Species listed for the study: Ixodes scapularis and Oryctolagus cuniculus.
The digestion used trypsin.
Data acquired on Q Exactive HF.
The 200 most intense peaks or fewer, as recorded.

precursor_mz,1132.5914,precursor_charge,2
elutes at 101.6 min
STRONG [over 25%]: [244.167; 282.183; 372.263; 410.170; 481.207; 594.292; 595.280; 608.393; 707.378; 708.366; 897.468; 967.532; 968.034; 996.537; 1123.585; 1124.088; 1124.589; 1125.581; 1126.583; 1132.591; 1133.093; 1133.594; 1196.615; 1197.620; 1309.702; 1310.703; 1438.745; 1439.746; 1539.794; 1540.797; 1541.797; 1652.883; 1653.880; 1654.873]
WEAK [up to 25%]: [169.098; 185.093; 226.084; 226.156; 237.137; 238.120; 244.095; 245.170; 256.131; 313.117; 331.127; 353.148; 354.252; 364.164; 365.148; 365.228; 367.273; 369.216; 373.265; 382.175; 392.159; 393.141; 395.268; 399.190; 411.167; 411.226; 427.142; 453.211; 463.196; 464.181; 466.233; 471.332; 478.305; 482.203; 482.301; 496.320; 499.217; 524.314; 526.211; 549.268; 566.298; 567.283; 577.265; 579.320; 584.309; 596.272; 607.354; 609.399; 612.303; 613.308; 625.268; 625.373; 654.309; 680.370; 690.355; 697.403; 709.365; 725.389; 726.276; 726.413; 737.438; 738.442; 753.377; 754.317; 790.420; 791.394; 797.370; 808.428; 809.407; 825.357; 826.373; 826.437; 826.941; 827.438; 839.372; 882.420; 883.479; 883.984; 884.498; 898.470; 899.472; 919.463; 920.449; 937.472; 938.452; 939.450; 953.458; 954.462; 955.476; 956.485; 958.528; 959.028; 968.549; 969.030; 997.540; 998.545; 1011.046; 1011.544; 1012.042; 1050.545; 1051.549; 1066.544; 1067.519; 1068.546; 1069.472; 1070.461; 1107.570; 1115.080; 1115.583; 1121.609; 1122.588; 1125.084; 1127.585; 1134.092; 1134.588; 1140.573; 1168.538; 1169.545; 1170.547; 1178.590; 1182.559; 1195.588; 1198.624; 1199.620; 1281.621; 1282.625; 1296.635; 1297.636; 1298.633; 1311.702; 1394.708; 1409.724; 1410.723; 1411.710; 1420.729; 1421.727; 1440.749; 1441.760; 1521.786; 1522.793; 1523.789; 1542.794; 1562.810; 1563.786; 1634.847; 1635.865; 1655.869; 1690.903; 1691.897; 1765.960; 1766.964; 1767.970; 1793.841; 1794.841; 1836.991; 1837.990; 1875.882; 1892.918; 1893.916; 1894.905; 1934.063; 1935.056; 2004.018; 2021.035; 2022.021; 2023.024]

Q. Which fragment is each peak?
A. 244.167 y2; 372.263 y3; 471.332 y4; 608.393 y5; 737.438 y6; 897.468 y7; 996.537 y8; 1125.581 y9; 1196.615 y10; 1309.702 y11; 1438.745 y12; 1539.794 y13; 1652.883 y14; 1765.960 y15; 883.479 y15^2+; 1836.991 y16; 1934.063 y17; 967.532 y17^2+; 1011.046 y18^2+; 244.095 b2; 331.127 b3; 499.217 b5; 612.303 b6; 725.389 b7; 826.437 b8; 955.476 b9; 1793.841 b16; 1892.918 b17; 226.156 y2-H2O; 354.252 y3-H2O; 1107.570 y9-H2O; 1420.729 y12-H2O; 1521.786 y13-H2O; 1635.865 y14-NH3; 958.528 y17-H2O^2+; 226.084 b2-H2O; 313.117 b3-H2O; 410.170 b4-H2O; 481.207 b5-H2O; 594.292 b6-H2O; 595.280 b6-NH3; 707.378 b7-H2O; 708.366 b7-NH3; 808.428 b8-H2O; 809.407 b8-NH3; 937.472 b9-H2O; 938.452 b9-NH3; 1050.545 b10-H2O; 1875.882 b17-NH3; 584.309 a6; 1123.585 precursor-H2O^2+; 1132.591 precursor^2+; 169.098 int. PA; 185.093 int. SP; 237.137 int. HV; 238.120 int. SPA-H2O; 256.131 int. SPA; 282.183 int. PAL; 369.216 int. SPAL; 395.268 int. PALL; 427.142 int. C[Carbamidomethyl]EH; 496.320 int. PALLT; 526.211 int. VC[Carbamidomethyl]EH; 245.170 y2 isotope; 373.265 y3 isotope; 609.399 y5 isotope; 613.308 b6 isotope; 709.365 b7-NH3 isotope; 883.984 y15^2+ isotope; 898.470 y7 isotope; 899.472 y7 2nd isotope; 939.450 b9-NH3 isotope; 956.485 b9 isotope; 959.028 y17-H2O^2+ isotope; 968.034 y17^2+ isotope; 997.540 y8 isotope; 998.545 y8 2nd isotope; 1011.544 y18^2+ isotope; 1012.042 y18^2+ 2nd isotope; 1051.549 b10-H2O isotope; 1124.088 precursor-H2O^2+ isotope; 1124.589 precursor-H2O^2+ 2nd isotope; 1125.084 precursor-H2O^2+ 3rd isotope; 1126.583 y9 isotope; 1127.585 y9 2nd isotope; 1133.093 precursor^2+ isotope; 1133.594 precursor^2+ 2nd isotope; 1134.092 precursor^2+ 3rd isotope; 1197.620 y10 isotope; 1198.624 y10 2nd isotope; 1199.620 y10 3rd isotope; 1310.703 y11 isotope; 1311.702 y11 2nd isotope; 1421.727 y12-H2O isotope; 1439.746 y12 isotope; 1440.749 y12 2nd isotope; 1441.760 y12 3rd isotope; 1522.793 y13-H2O isotope; 1523.789 y13-H2O 2nd isotope; 1540.797 y13 isotope; 1541.797 y13 2nd isotope; 1542.794 y13 3rd isotope; 1653.880 y14 isotope; 1654.873 y14 2nd isotope; 1655.869 y14 3rd isotope; 1766.964 y15 isotope; 1767.970 y15 2nd isotope; 1794.841 b16 isotope; 1837.990 y16 isotope; 1893.916 b17 isotope; 1894.905 b17 2nd isotope; 1935.056 y17 isotope

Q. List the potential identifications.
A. ENSPALLTELAEVC[Carbamidomethyl]EHVKPK
Assignment confidence: 0.99

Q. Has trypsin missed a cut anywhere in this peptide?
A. None were missed.

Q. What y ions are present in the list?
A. y2, y3, y4, y5, y6, y7, y8, y9, y10, y11, y12, y13, y14, y15, y16, y17 and y18.

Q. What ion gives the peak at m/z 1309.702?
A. m/z 1309.702 is y11: the last 11 residues (LAEVCEHVKPK), charge 1+.